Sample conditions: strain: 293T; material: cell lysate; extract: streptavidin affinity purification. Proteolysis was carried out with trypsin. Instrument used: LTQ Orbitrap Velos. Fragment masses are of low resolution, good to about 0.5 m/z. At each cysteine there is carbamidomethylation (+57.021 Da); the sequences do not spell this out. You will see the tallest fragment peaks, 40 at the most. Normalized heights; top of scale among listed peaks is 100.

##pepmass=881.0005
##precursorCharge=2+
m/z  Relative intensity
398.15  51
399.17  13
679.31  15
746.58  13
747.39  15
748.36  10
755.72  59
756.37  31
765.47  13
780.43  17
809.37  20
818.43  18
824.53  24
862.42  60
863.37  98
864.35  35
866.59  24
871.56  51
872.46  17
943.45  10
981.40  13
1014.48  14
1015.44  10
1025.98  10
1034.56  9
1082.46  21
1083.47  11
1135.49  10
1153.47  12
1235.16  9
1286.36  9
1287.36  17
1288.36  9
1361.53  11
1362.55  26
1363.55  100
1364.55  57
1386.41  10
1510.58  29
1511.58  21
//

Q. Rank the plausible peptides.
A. IHFPLATYAPVISAEK(+4)
ID confidence: confident

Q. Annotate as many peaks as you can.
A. 747.39 y7, 818.43 y8, 981.40 y9, 1082.46 y10, 1153.47 y11, 1363.55 y13, 755.72 y14 2+, 824.53 y15 2+, 398.15 b3, 679.31 b6, 780.43 b7, 943.45 b8, 1014.48 b9, 1135.49 y11-H2O, 871.56 prec-H2O 2+, 399.17 b3 13C, 1015.44 b9 13C, 1083.47 y10 13C, 1364.55 y13 13C

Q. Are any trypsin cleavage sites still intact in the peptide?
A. Zero.

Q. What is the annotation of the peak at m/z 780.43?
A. m/z 780.43 represents b7, namely the first 7 residues (IHFPLAT), charge 1+.

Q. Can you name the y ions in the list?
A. y7, y8, y9, y10, y11, y13, y14 and y15.

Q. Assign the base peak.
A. For m/z 1363.55, the assignment is y13: the last 13 residues (PLATYAPVISAEK), charge 1+.